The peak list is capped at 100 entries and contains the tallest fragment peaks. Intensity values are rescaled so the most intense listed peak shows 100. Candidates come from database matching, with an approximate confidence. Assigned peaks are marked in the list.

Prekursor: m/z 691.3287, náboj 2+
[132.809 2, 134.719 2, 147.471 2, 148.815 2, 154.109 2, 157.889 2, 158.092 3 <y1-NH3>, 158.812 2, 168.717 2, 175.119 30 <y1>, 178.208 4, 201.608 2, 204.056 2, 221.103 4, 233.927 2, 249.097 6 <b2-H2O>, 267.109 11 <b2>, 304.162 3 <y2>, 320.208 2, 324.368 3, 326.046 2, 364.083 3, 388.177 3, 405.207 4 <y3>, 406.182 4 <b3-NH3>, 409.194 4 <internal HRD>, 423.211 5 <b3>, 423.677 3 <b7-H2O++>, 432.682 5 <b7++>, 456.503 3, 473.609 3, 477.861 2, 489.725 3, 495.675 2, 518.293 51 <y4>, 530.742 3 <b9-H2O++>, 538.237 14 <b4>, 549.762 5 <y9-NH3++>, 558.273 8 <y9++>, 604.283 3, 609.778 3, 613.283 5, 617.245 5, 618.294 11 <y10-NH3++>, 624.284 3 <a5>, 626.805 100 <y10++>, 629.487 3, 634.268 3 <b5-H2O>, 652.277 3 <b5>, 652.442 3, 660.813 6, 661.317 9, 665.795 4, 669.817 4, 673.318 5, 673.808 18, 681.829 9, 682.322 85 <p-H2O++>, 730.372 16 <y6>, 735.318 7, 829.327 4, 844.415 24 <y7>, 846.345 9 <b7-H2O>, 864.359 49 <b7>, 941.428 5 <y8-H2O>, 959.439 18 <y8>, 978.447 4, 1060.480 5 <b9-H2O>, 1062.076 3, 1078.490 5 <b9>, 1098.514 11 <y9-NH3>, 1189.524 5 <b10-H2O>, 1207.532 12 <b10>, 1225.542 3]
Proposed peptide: EHRDNPDLTER [confident]
Modifications: none
Monoisotopic mass: 1380.6382 Da
Mass error: +3.4 ppm
Intensity explained: 77%
Bond coverage: 9 of 10
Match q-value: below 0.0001
Source protein: Lysine--tRNA ligase (lysS, A5FIL3)
Residues: 395-405
Organism: Flavobacterium johnsoniae
Neutral mass: 1380.643 Da

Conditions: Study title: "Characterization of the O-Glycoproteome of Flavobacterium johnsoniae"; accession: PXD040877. Origin (species): Flavobacterium johnsoniae UW101. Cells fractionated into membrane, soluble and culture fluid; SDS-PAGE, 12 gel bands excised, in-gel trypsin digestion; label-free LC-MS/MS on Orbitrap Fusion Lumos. Experimental condition: strain: UW101; extract: SDS-PAGE gel bands, trypsin digest. Protease used: trypsin. The instrument used was Orbitrap Fusion Lumos.